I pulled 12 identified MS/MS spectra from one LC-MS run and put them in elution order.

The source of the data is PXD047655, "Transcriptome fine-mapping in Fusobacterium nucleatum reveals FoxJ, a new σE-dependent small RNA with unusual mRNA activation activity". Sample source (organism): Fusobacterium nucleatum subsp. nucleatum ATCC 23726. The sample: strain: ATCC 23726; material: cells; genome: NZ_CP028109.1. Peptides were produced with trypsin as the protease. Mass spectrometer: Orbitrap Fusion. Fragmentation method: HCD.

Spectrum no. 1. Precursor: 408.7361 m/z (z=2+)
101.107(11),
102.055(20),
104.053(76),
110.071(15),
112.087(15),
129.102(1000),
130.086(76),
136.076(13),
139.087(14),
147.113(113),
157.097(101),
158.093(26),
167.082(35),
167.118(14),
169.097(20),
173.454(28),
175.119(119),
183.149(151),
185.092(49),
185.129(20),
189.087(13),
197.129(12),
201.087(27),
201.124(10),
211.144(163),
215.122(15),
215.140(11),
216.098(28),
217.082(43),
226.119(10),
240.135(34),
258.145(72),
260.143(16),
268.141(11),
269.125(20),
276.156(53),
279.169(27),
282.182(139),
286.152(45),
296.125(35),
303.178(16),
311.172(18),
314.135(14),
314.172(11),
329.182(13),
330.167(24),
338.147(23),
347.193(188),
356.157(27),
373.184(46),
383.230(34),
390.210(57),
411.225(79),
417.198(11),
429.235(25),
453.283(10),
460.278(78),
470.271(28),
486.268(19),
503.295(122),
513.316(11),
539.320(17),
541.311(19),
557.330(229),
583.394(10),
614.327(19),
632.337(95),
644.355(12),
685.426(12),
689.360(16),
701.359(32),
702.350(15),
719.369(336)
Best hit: MKPLAEK (99%)
Share of listed intensity explained: 52%
Species: Fusobacterium nucleatum
Precursor neutral mass: 815.458 Da
Marked peaks:
mz,ion
147.11,y1
276.16,y2
347.19,y3
460.28,y4
557.33,y5
279.17,y5++
685.43,y6
260.14,b2
129.10,y1-H2O
130.09,y1-NH3
258.15,y2-H2O
329.18,y3-H2O
330.17,y3-NH3
539.32,y5-H2O
282.18,int. PLA
314.17,int. LAE
411.23,int. PLAE
101.11,K immonium
102.06,E immonium
104.05,M immonium

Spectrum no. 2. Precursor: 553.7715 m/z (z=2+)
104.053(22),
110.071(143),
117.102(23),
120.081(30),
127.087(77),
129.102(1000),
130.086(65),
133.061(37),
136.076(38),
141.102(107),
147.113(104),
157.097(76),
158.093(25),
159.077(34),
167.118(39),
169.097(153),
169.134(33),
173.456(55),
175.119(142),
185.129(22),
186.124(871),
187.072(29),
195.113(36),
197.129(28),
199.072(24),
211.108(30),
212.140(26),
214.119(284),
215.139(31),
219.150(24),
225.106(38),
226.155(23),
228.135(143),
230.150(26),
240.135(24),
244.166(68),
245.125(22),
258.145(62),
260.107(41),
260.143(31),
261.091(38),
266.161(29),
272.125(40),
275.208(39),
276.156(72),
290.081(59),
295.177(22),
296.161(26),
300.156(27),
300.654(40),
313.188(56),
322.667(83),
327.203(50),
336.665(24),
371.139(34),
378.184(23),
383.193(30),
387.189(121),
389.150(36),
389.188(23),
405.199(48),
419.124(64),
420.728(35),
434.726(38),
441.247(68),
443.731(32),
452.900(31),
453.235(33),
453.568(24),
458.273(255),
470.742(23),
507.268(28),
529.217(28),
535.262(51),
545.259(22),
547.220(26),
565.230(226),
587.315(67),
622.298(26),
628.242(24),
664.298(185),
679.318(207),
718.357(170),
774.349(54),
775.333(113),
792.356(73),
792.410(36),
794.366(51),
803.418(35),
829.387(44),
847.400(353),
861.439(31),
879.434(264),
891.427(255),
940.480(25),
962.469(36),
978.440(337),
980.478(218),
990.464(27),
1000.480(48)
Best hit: KMEMEPVSR (99%)
Share of listed intensity explained: 18%
Species: Fusobacterium nucleatum
Precursor neutral mass: 1105.528 Da
Marked peaks:
mz,ion
175.12,y1
458.27,y4
587.32,y5
718.36,y6
847.40,y7
978.44,y8
260.14,b2
389.19,b3
158.09,y1-NH3
245.13,y2-NH3
441.25,y4-NH3
829.39,y7-H2O
545.26,precursor-NH3++
104.05,M immonium
Another precursor seems to contribute: NVVQVC[Carbamidomethyl]EEK (2+), giving y1 147.11, b2 214.12, y2 276.16, b3 313.19, y3 405.20, y4 565.23, y5 664.30, y6 792.36, y7 891.43

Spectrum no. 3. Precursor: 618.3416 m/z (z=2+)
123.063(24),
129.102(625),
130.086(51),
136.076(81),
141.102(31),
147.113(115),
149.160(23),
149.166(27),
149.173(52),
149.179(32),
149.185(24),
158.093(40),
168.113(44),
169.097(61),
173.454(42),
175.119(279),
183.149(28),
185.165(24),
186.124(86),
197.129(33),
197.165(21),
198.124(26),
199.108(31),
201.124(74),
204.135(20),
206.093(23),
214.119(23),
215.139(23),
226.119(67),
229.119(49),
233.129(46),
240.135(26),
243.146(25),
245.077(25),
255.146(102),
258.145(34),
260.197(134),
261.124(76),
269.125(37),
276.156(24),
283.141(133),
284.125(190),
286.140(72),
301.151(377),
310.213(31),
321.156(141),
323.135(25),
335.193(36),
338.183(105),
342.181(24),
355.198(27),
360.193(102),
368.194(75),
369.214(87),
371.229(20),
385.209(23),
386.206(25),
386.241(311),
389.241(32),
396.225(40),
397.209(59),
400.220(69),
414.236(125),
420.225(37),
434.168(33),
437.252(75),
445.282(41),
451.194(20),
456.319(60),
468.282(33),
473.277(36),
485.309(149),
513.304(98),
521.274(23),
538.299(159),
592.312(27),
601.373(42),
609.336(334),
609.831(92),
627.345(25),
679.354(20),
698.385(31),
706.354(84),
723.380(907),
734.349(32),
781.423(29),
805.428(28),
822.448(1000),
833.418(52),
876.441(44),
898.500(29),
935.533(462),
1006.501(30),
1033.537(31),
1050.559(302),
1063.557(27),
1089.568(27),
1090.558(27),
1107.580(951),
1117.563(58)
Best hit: KGDIVNATVYR (99%)
Share of listed intensity explained: 72%
Species: Fusobacterium nucleatum
Precursor neutral mass: 1234.669 Da
Marked peaks:
mz,ion
175.12,y1
338.18,y2
437.25,y3
538.30,y4
609.34,y5
723.38,y6
822.45,y7
935.53,y8
1050.56,y9
1107.58,y10
186.12,b2
301.15,b3
414.24,b4
513.30,b5
627.35,b6
698.39,b7
400.22,b8++
898.50,b9
158.09,y1-NH3
321.16,y2-NH3
420.23,y3-NH3
521.27,y4-NH3
592.31,y5-NH3
706.35,y6-NH3
805.43,y7-NH3
1033.54,y9-NH3
1089.57,y10-H2O
1090.56,y10-NH3
168.11,b2-H2O
169.10,b2-NH3
283.14,b3-H2O
284.13,b3-NH3
396.23,b4-H2O
397.21,b4-NH3
781.42,b8-H2O
386.24,a4
485.31,a5
609.83,precursor-NH3++
201.12,int. TV
214.12,int. VN
229.12,int. DI
286.14,int. GDI
385.21,int. GDIV
386.21,int. VNAT
136.08,Y immonium

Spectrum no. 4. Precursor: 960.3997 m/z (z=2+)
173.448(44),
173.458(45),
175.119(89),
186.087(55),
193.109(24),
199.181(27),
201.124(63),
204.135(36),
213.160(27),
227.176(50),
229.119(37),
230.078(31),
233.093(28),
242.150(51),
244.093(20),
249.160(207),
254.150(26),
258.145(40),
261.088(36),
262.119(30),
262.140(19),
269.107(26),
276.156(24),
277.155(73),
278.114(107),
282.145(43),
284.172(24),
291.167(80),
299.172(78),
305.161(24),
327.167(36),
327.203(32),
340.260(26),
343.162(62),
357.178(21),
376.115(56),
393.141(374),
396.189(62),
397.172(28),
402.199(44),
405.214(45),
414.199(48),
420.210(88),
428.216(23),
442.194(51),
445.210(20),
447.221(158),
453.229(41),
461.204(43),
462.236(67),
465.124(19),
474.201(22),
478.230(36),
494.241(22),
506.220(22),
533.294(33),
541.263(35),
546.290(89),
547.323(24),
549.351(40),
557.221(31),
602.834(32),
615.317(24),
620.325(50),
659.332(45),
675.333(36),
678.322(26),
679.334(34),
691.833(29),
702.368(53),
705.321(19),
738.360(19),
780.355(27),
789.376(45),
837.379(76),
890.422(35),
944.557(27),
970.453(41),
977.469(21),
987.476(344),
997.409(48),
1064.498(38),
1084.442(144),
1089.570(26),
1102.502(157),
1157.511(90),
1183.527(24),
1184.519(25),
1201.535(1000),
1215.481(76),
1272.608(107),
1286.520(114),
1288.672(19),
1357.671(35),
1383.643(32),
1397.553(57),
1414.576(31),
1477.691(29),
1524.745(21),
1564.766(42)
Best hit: YNDIQAMSC[Carbamidomethyl]GC[Carbamidomethyl]SIESGK (99%)
Share of listed intensity explained: 27%
Species: Fusobacterium nucleatum
Precursor neutral mass: 1918.785 Da
Marked peaks:
mz,ion
204.14,y2
291.17,y3
420.21,y4
533.29,y5
620.33,y6
780.36,y7
837.38,y8
997.41,y9
1084.44,y10
1215.48,y11
1286.52,y12
1414.58,y13
278.11,b2
393.14,b3
506.22,b4
705.32,b6
402.20,y4-H2O
1397.55,y13-NH3
261.09,b2-NH3
376.12,b3-NH3
478.23,a4
343.16,int. NDI
357.18,int. DIQ
428.22,int. DIQA
465.12,int. SC[Carbamidomethyl]GC[Carbamidomethyl]

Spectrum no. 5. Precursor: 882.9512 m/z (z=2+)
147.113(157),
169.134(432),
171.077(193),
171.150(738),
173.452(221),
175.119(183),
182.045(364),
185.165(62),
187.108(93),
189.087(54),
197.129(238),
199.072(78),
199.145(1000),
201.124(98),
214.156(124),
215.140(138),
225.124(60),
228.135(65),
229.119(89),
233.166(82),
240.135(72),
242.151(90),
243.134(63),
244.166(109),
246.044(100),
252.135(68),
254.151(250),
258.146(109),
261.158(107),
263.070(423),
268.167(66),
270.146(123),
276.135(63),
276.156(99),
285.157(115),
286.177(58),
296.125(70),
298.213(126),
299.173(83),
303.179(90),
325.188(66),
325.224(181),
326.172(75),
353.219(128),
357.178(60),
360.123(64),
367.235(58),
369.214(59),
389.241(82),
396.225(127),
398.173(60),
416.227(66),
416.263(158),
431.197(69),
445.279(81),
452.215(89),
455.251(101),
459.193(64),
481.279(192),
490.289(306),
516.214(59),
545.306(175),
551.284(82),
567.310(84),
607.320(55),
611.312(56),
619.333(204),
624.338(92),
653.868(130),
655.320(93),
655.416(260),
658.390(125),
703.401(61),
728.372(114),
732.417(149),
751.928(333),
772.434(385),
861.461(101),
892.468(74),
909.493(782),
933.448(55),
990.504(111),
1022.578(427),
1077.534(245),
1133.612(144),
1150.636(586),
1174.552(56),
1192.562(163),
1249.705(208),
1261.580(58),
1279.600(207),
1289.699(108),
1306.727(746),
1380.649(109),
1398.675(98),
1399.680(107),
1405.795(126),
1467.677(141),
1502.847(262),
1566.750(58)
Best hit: DM[Oxidation]PVGVQIHNIELQR (90%)
Share of listed intensity explained: 43%
Species: Fusobacterium nucleatum
Precursor neutral mass: 1763.888 Da
Marked peaks:
mz,ion
175.12,y1
303.18,y2
416.26,y3
545.31,y4
658.39,y5
772.43,y6
909.49,y7
455.25,y7++
1022.58,y8
1150.64,y9
1249.71,y10
1306.73,y11
653.87,y11++
1405.80,y12
703.40,y12++
1502.85,y13
751.93,y13++
263.07,b2
360.12,b3
459.19,b4
516.21,b5
892.47,y7-NH3
1133.61,y9-NH3
567.31,y9-NH3++
1289.70,y11-NH3
199.07,b2-CH4SO
296.13,b3-CH4SO
452.22,b5-CH4SO
551.28,b6-CH4SO
431.20,a4
254.15,int. PVG
285.16,int. GVQ
353.22,int. PVGV
357.18,int. NIE
481.28,int. PVGVQ

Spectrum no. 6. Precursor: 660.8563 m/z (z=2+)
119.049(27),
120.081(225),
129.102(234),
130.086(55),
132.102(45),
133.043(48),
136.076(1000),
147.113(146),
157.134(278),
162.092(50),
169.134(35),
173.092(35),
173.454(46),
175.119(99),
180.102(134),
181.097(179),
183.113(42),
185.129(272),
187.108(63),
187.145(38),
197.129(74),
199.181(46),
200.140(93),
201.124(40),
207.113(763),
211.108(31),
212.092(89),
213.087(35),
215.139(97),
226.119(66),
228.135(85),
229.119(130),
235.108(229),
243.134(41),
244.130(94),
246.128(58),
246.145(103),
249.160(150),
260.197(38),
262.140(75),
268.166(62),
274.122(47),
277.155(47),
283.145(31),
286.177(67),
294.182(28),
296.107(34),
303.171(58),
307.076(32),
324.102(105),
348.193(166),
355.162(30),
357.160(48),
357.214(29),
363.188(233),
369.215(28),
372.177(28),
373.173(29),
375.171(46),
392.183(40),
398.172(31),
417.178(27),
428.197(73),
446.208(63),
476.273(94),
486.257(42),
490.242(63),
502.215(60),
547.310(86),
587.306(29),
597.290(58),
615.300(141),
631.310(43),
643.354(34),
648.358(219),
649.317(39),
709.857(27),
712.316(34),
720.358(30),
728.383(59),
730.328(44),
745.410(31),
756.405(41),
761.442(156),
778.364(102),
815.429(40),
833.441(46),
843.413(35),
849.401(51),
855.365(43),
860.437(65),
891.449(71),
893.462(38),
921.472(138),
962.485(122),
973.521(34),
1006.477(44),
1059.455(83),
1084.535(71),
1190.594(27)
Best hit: IAYIDKEEINL (99%)
Share of listed intensity explained: 31%
Species: Fusobacterium nucleatum
Precursor neutral mass: 1319.698 Da
Marked peaks:
mz,ion
132.10,y1
246.15,y2
745.41,y6
860.44,y7
973.52,y8
185.13,b2
348.19,b3
833.44,b7
962.49,b8
228.14,y2-H2O
229.12,y2-NH3
728.38,y6-NH3
843.41,y7-NH3
1190.59,y10-NH3
815.43,b7-H2O
157.13,a2
355.16,int. DKE-H2O
357.21,int. IDK
372.18,int. EEI
373.17,int. DKE
392.18,int. YID
486.26,int. IDKE
502.22,int. DKEE
136.08,Y immonium

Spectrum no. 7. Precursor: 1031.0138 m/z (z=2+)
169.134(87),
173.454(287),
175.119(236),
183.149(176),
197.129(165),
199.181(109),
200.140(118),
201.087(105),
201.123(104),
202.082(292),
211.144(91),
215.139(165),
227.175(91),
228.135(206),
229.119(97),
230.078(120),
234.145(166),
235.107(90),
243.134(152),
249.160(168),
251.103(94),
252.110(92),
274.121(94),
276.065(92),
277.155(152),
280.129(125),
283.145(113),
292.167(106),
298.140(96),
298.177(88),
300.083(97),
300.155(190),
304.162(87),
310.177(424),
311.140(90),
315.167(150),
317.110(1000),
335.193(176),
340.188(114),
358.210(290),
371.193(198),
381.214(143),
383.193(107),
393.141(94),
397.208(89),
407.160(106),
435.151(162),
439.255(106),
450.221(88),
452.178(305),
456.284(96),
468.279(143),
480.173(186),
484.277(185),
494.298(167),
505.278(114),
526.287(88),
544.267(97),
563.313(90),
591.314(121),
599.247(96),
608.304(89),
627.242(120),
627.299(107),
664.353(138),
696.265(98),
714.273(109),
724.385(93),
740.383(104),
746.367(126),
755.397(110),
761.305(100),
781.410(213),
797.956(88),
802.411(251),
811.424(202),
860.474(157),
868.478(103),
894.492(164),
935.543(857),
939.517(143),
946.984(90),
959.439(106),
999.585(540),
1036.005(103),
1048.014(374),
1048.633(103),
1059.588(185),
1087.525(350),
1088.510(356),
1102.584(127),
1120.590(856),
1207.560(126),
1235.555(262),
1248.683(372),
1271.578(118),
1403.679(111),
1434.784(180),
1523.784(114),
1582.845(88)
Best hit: SNDYFSVKPEIGTELAYK (99%)
Share of listed intensity explained: 34%
Species: Fusobacterium nucleatum
Precursor neutral mass: 2060.013 Da
Marked peaks:
mz,ion
310.18,y2
381.21,y3
494.30,y4
724.39,y6
781.41,y7
894.49,y8
1120.59,y10
1248.68,y11
1434.78,y13
202.08,b2
317.11,b3
480.17,b4
627.24,b5
714.27,b6
292.17,y2-H2O
1102.58,y10-H2O
300.08,b3-NH3
696.27,b6-H2O
452.18,a4
599.25,a5
300.16,int. EIG
340.19,int. PEI
393.14,int. NDY
397.21,int. PEIG
468.28,int. KPEI
627.30,int. PEIGTE

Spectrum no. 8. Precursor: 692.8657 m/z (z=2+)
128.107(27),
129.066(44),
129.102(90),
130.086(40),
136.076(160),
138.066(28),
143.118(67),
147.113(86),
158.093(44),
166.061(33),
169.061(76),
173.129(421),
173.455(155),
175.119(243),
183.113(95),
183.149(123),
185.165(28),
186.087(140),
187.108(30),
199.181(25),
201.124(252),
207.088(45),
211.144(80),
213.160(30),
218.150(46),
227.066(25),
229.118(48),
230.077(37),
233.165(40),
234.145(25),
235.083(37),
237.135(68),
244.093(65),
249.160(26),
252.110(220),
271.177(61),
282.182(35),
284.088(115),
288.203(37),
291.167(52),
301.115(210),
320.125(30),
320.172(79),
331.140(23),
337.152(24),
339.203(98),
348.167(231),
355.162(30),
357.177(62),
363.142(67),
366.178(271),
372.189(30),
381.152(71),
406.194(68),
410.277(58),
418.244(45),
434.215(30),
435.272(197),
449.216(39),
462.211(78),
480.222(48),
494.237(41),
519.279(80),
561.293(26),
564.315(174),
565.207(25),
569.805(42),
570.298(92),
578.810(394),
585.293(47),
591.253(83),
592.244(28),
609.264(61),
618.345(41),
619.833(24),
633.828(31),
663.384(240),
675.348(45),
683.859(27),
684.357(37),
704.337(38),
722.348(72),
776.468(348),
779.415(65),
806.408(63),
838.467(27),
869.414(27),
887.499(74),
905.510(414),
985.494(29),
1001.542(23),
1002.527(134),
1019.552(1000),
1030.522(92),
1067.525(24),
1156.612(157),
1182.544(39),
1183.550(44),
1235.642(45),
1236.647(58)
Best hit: EVHNELVEFLR (99%)
Share of listed intensity explained: 60%
Species: Fusobacterium nucleatum
Precursor neutral mass: 1383.717 Da
Marked peaks:
mz,ion
175.12,y1
288.20,y2
435.27,y3
564.32,y4
663.38,y5
776.47,y6
905.51,y7
1019.55,y8
1156.61,y9
578.81,y9++
229.12,b2
366.18,b3
480.22,b4
609.26,b5
722.35,b6
158.09,y1-NH3
271.18,y2-NH3
418.24,y3-NH3
887.50,y7-H2O
1001.54,y8-H2O
1002.53,y8-NH3
569.81,y9-H2O++
570.30,y9-NH3++
619.83,y10-NH3++
348.17,b3-H2O
462.21,b4-H2O
591.25,b5-H2O
704.34,b6-H2O
201.12,a2
683.86,precursor-H2O++
684.36,precursor-NH3++
185.17,int. LV-CO
213.16,int. LV
237.14,int. VH
244.09,int. NE
252.11,int. HN
357.18,int. NEL
363.14,int. HNE-H2O
381.15,int. HNE
494.24,int. HNEL
Another precursor seems to contribute: SINGGFGMVLDGSK (2+), giving y1 147.11, y2 234.15, y3 291.17, b4 372.19, y4 406.19, y5 519.28, y6 618.35, y8 806.41, y11 1067.53

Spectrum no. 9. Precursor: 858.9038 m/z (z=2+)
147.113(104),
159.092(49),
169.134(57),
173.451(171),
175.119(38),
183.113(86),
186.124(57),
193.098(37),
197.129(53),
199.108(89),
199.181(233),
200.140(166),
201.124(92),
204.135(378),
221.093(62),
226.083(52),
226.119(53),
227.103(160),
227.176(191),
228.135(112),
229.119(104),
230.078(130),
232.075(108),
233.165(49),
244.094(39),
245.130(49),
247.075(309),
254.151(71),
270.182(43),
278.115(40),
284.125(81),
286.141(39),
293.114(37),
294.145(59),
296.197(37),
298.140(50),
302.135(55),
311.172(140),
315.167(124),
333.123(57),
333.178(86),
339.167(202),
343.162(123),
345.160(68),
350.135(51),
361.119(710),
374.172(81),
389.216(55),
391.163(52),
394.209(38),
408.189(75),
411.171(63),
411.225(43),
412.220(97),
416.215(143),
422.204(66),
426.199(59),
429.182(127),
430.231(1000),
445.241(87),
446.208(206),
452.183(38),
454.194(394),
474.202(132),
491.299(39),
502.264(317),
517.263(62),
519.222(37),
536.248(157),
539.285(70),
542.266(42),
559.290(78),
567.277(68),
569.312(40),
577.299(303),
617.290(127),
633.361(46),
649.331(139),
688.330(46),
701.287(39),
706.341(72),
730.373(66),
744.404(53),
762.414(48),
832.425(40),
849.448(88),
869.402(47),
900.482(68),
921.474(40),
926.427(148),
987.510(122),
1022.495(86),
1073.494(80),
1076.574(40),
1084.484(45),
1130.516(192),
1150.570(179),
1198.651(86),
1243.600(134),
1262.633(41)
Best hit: MDNILGFGYEFPEGK (99%)
Share of listed intensity explained: 43%
Species: Fusobacterium nucleatum
Precursor neutral mass: 1715.793 Da
Marked peaks:
mz,ion
147.11,y1
204.14,y2
333.18,y3
430.23,y4
577.30,y5
706.34,y6
869.40,y7
926.43,y8
1073.49,y9
1130.52,y10
1243.60,y11
247.08,b2
361.12,b3
474.20,b4
186.12,y2-H2O
315.17,y3-H2O
412.22,y4-H2O
559.29,y5-H2O
688.33,y6-H2O
426.20,y7-H2O++
333.12,a3
446.21,a4
284.13,int. PEG
343.16,int. DNI
350.14,int. GYE
374.17,int. EFP

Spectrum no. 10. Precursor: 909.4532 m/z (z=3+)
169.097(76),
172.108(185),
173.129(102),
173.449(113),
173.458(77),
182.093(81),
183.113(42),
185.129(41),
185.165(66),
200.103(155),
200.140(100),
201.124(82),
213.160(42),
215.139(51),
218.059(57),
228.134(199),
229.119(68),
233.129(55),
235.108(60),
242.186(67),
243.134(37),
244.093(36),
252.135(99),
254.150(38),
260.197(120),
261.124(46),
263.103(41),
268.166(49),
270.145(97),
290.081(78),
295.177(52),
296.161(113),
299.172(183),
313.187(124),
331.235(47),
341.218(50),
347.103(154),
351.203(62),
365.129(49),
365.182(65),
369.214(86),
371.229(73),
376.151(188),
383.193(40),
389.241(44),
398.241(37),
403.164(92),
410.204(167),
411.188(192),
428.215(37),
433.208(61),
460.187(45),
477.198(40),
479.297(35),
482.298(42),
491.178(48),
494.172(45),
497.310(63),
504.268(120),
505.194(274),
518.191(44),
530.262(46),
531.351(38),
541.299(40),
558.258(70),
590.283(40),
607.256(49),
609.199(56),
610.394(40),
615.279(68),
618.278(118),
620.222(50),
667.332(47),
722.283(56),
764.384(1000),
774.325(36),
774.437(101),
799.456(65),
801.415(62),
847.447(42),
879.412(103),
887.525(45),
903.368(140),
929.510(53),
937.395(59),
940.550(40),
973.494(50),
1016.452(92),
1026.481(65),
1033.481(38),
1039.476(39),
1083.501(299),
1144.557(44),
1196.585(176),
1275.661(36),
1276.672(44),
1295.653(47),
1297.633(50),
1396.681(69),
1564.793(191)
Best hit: QALDFGC[Carbamidomethyl]EIKPATVLGFDPYDEIK (99%)
Share of listed intensity explained: 72%
Species: Fusobacterium nucleatum
Precursor neutral mass: 2725.338 Da
Marked peaks:
mz,ion
260.20,y2
389.24,y3
504.27,y4
667.33,y5
764.38,y6
879.41,y7
1026.48,y8
1083.50,y9
1196.59,y10
1295.65,y11
1564.79,y14
200.10,b2
313.19,b3
428.22,b4
242.19,y2-H2O
371.23,y3-H2O
590.28,y10-NH3++
182.09,b2-H2O
295.18,b3-H2O
296.16,b3-NH3
410.20,b4-H2O
411.19,b4-NH3
558.26,b5-NH3
615.28,b6-NH3
774.33,b7-H2O
903.37,b8-H2O
1016.45,b9-H2O
1144.56,b10-H2O
172.11,a2
169.10,int. PA
173.13,int. TV-CO
183.11,int. TV-H2O
185.13,int. AL
185.17,int. VL-CO
201.12,int. TV
213.16,int. VL
215.14,int. EI-CO
218.06,int. GC[Carbamidomethyl]
229.12,int. LD
233.13,int. PY-CO
235.11,int. DF-CO
243.13,int. EI
252.14,int. PAT-H2O
261.12,int. PY
263.10,int. DF
270.15,int. PAT
290.08,int. C[Carbamidomethyl]E
347.10,int. GC[Carbamidomethyl]E
365.13,int. FGC[Carbamidomethyl]
369.21,int. PATV
376.15,int. DPY
398.24,int. KPAT
403.16,int. C[Carbamidomethyl]EI
433.21,int. LDFG
460.19,int. GC[Carbamidomethyl]EI
482.30,int. PATVL
491.18,int. DPYD
494.17,int. FGC[Carbamidomethyl]E
505.19,int. PYDE
618.28,int. PYDEI
Another precursor seems to contribute: NLALEMQEIGADSIAIK (2+), giving b2 228.13, b3 299.17, y3 331.24, y5 531.35, b5 541.30, y8 774.44, y9 887.53, y12 1275.66

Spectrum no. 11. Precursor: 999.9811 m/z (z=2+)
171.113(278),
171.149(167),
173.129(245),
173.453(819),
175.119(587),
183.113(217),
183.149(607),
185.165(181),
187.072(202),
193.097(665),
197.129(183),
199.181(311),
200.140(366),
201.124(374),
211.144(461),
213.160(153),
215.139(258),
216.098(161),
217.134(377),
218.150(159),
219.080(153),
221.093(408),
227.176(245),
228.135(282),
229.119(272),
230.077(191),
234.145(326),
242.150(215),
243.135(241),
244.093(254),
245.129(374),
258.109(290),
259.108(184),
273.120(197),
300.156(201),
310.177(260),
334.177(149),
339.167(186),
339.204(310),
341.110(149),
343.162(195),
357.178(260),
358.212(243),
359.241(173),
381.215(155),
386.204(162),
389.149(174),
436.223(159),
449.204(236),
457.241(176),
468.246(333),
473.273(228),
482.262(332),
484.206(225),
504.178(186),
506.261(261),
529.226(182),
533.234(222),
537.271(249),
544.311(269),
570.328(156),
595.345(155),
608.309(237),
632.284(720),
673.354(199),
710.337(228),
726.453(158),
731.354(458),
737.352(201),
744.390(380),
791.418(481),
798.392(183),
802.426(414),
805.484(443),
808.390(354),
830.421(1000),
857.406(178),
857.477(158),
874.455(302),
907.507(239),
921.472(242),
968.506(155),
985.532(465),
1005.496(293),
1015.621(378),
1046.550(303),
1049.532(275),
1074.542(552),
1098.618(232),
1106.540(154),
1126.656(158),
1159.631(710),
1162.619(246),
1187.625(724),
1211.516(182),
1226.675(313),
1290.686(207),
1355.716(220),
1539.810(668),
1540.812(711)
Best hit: GYIDMEGAIQIAEATM[Oxidation]AAK (90%)
Share of listed intensity explained: 23%
Species: Fusobacterium nucleatum
Precursor neutral mass: 1997.948 Da
Marked peaks:
mz,ion
218.15,y2
436.22,y4
537.27,y5
608.31,y6
737.35,y7
808.39,y8
921.47,y9
1049.53,y10
1162.62,y11
1290.69,y13
221.09,b2
334.18,b3
449.20,b4
200.14,y2-H2O
201.12,y2-NH3
473.27,y5-CH4SO
544.31,y6-CH4SO
673.35,y7-CH4SO
744.39,y8-CH4SO
857.48,y9-CH4SO
985.53,y10-CH4SO
1098.62,y11-CH4SO
1226.68,y13-CH4SO
1355.72,y14-CH4SO
193.10,a2

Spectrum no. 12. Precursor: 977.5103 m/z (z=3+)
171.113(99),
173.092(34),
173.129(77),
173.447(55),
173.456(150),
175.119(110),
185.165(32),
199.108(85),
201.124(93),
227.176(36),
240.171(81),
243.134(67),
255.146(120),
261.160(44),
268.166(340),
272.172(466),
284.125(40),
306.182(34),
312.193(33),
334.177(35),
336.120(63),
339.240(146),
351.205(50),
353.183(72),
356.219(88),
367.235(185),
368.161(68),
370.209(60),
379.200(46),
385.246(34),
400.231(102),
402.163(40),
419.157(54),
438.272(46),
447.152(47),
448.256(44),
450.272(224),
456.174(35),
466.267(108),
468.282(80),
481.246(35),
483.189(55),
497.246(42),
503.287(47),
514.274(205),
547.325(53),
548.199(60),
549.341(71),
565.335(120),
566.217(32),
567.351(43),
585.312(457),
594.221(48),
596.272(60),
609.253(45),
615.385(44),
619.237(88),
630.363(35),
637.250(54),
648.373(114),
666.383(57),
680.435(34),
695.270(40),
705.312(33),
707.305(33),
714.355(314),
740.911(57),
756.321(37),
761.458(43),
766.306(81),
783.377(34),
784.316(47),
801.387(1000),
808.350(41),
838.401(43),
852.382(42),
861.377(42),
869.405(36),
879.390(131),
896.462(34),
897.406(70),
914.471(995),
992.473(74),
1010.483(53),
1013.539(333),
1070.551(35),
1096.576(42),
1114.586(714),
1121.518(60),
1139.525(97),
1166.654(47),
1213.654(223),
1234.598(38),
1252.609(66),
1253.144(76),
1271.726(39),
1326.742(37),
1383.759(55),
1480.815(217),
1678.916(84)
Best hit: ATEDGYFLLELPTPGLVTVLSEANQPR (99%)
Share of listed intensity explained: 79%
Species: Fusobacterium nucleatum
Precursor neutral mass: 2929.509 Da
Marked peaks:
mz,ion
175.12,y1
272.17,y2
400.23,y3
514.27,y4
585.31,y5
714.36,y6
801.39,y7
914.47,y8
1013.54,y9
1114.59,y10
1213.65,y11
1326.74,y12
1383.76,y13
1480.82,y14
740.91,y14++
1678.92,y16
173.09,b2
637.25,b6
784.32,b7
897.41,b8
1010.48,b9
1139.53,b10
1252.61,b11
255.15,y2-NH3
497.25,y4-NH3
783.38,y7-H2O
896.46,y8-H2O
1096.58,y10-H2O
284.13,b3-H2O
456.17,b5-H2O
619.24,b6-H2O
766.31,b7-H2O
879.39,b8-H2O
992.47,b9-H2O
1121.52,b10-H2O
1234.60,b11-H2O
609.25,a6
756.32,a7
869.41,a8
171.11,int. GL
173.13,int. VT-CO
199.11,int. PT
201.12,int. VT
227.18,int. LL
243.13,int. LE
261.16,int. FL
268.17,int. PGL
312.19,int. LPT
336.12,int. DGY
353.18,int. PTPG
356.22,int. LLE
367.24,int. PGLV
368.16,int. GYF
402.16,int. SEAN
466.27,int. PTPGL
468.28,int. PGLVT
481.25,int. GYFL
483.19,int. DGYF
503.29,int. FLLE
565.34,int. PTPGLV
567.35,int. PGLVTV